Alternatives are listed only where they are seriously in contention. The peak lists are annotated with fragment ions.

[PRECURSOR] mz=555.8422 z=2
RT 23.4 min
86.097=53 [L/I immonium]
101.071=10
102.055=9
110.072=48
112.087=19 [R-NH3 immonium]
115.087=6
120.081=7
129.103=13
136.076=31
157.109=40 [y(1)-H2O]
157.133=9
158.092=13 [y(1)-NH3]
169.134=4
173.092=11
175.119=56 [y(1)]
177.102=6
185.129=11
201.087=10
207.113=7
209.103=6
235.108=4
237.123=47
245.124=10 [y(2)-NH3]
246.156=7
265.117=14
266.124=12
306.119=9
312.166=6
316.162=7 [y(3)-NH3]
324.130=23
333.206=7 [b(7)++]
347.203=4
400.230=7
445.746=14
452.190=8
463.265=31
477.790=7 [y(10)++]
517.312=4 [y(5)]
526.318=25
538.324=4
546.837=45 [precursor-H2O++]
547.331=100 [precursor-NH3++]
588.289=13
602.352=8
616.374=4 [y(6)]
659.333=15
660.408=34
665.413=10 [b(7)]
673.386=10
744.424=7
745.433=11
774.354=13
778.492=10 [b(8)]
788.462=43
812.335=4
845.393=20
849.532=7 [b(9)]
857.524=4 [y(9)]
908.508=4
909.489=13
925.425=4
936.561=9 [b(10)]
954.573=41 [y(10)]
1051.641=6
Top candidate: RPAAVVAIASR, probability 99%
Modified residues: none; Calculated monoisotopic mass: 1109.6669 Da; Error: +2.6 ppm; Explained intensity: 43%; Bonds covered: 8 of 10; Organism: Frankia alni; Measured neutral mass: 1109.670 Da; Order taken from the database: A3-V5
Looks chimeric with: TYADAGMAPGR, charge 2, m/z 555.26; its peaks: b(2) 265.117, y(4) 400.230, y(6) 588.289, y(7) 659.333, y(8) 774.354, y(9) 845.393

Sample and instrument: The sample analysed here came from Frankia alni ACN14a. Sample details: strain: ACN14a. The protease used was trypsin. The peptides were measured on Q Exactive.